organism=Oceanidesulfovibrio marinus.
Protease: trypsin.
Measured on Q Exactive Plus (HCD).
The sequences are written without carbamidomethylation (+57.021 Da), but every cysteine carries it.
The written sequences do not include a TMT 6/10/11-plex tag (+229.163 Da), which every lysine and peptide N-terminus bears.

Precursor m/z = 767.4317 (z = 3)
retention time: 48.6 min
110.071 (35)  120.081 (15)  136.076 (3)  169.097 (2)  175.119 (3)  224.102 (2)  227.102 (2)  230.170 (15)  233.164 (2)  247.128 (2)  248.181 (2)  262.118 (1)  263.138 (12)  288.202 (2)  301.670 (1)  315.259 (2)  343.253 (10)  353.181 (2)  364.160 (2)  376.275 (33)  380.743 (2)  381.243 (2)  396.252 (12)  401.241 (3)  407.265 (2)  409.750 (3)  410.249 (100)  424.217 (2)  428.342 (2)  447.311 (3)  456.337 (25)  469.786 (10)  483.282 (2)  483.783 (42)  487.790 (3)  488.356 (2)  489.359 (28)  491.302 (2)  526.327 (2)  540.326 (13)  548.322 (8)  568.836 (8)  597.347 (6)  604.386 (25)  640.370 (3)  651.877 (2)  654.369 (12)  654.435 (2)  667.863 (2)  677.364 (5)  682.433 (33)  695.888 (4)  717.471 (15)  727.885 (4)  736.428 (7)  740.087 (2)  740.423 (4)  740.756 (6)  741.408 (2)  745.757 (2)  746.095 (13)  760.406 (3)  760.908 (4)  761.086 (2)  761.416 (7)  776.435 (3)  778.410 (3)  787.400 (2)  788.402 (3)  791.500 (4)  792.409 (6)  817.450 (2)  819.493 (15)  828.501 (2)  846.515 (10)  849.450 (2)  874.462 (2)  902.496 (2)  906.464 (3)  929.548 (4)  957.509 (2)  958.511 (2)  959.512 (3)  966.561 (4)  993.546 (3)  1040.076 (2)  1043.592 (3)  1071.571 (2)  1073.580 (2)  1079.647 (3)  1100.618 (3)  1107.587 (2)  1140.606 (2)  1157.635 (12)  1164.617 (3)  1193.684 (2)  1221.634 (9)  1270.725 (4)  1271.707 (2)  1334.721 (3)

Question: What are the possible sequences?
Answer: LIPEHFLGGNM[+15.9949]ELDLK (prob. 0.99)

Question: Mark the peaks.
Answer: imm. H at 110.071, imm. F at 120.081, int(PE) at 227.102, tag ion at 230.170, a1 at 315.259, b1 at 343.253, int(PEH) at 364.160, y1 at 376.275, b5-H2O 2+ at 401.241, b5 2+ at 410.249, a2 at 428.342, b2 at 456.337, b6 2+ at 483.783, y2 at 489.359, b7 2+ at 540.326, b8 2+ at 568.836, b9 2+ at 597.347, y3 at 604.386, b10 2+ at 654.369, a4 at 654.435, y10 2+ at 667.863, b4 at 682.433, y4 at 717.471, b11 2+ at 727.885, precursor-CH4SO 3+ at 746.095, a5 at 791.500, b12 2+ at 792.409, b5 at 819.493, y5-H2O at 828.501, y5 at 846.515, b14 2+ at 906.464, y6-CH4SO at 929.548, b6 at 966.561, y6 at 993.546, y7-CH4SO at 1043.592, b7 at 1079.647, y8-CH4SO at 1100.618, y7 at 1107.587, y9-CH4SO at 1157.635, y8 at 1164.617, b9 at 1193.684, y9 at 1221.634, y10-CH4SO at 1270.725, y10 at 1334.721

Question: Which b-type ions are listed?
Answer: b1, b2, b4, b5, b6, b7, b8, b9, b10, b11, b12 and b14.

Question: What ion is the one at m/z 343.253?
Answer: The peak at m/z 343.253 is the ion b1, which here means the first residue (L), charge 1+.

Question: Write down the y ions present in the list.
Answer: y1, y2, y3, y4, y5, y6, y7, y8, y9 and y10.

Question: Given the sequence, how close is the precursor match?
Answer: Calc. m/z 767.4290, error +3.5 ppm.